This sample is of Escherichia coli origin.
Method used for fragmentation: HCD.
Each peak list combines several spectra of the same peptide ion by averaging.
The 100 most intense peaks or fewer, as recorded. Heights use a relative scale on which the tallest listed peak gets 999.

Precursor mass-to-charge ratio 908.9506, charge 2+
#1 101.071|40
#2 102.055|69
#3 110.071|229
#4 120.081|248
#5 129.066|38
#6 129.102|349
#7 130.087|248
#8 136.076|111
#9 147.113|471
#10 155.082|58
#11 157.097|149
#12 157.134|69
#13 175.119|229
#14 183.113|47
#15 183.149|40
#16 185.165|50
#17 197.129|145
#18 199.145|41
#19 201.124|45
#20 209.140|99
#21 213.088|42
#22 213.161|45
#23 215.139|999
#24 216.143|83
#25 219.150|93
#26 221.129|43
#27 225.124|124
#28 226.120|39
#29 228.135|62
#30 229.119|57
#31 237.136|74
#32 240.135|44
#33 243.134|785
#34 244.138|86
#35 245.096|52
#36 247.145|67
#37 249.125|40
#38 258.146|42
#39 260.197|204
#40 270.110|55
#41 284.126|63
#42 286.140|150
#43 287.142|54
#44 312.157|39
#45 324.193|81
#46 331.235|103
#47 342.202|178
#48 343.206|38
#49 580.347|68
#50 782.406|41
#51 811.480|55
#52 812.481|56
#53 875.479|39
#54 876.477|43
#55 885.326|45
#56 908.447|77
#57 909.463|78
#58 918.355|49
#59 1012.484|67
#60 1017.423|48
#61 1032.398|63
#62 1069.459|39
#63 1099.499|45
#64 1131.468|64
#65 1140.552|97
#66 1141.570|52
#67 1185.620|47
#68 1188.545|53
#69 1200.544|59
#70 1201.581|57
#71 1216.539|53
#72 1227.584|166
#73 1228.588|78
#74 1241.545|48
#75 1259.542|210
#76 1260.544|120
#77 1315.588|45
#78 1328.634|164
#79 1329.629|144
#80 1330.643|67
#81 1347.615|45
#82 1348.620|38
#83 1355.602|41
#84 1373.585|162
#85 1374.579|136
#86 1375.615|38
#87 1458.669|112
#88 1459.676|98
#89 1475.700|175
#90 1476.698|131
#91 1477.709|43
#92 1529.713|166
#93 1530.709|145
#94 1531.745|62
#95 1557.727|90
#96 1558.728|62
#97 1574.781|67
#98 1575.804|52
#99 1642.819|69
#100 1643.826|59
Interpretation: EIVFTSGATESDNLAIK and a sodium ion in place of a proton (+21.982 Da), position not fixed by the fragments
Match probability: 0.99
From protein: Cysteine desulfurase IscS (iscS, P0A6B7) | Location: 68-84 | Species: Escherichia coli
Matched peaks:
| m/z | ion |
|---|---|
| 101.071 | int GA-CO |
| 102.055 | a(1) |
| 120.081 | imm. F |
| 129.066 | int GA |
| 129.102 | y(1)-H2O |
| 130.087 | y(1)-NH3 |
| 147.113 | y(1) |
| 185.165 | int IV-CO |
| 213.161 | int IV |
| 215.139 | a(2) |
| 216.143 | a(2) isotope |
| 219.150 | int VF-CO |
| 221.129 | int FT-CO |
| 225.124 | b(2)-H2O |
| 228.135 | int NL |
| 243.134 | b(2) |
| 244.138 | b(2) isotope |
| 247.145 | int VF |
| 249.125 | int FT |
| 260.197 | y(2) |
| 324.193 | b(3)-H2O |
| 331.235 | y(3) |
| 342.202 | b(3) |
| 343.206 | b(3) isotope |
| 782.406 | y(7) |
| 1012.484 | y(9) |
| 1140.552 | y(11) |
| 1141.570 | y(11) isotope |
| 1227.584 | y(12) |
| 1228.588 | y(12) isotope |
| 1259.542 | b(12) |
| 1260.544 | b(12) isotope |
| 1328.634 | y(13) |
| 1329.629 | y(13) isotope |
| 1330.643 | y(13) 2nd isotope |
| 1373.585 | b(13) |
| 1374.579 | b(13) isotope |
| 1458.669 | y(14)-NH3 |
| 1459.676 | y(14)-NH3 isotope |
| 1475.700 | y(14) |
| 1476.698 | y(14) isotope |
| 1477.709 | y(14) 2nd isotope |
| 1574.781 | y(15) |
| 1575.804 | y(15) isotope |